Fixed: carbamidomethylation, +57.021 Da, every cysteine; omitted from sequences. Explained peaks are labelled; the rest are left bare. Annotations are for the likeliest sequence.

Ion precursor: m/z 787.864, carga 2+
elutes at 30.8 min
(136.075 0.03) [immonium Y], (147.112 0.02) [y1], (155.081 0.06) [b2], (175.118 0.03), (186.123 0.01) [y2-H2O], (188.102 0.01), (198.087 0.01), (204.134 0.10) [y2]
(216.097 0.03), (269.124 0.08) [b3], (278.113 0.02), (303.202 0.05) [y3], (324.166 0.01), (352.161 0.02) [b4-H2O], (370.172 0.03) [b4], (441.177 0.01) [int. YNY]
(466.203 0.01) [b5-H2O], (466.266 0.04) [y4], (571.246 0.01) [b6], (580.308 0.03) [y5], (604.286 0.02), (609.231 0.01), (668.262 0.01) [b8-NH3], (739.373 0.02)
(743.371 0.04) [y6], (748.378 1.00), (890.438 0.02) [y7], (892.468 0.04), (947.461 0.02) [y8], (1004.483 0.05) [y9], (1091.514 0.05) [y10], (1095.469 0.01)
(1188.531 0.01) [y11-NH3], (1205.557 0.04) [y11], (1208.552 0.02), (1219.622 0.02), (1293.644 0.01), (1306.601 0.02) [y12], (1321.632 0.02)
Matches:
- (+26)-GANTNSGGFYNYVGK - probable, 85%
- another sequence or form - outside chance, 15%
Calculated monoisotopic mass: 1573.7161 Da | Backbone bonds with an ion: 13 of 14 | Protein's organism: Flavobacterium johnsoniae | Order not fixed by the main ion series: G1-A2

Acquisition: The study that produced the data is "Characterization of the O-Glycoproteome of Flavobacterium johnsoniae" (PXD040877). Origin (species): Flavobacterium johnsoniae UW101. Sample conditions: strain: UW101; extract: SDS-PAGE gel bands, trypsin digest. Peptides were produced with trypsin as the protease. Data were collected on Orbitrap Fusion Lumos.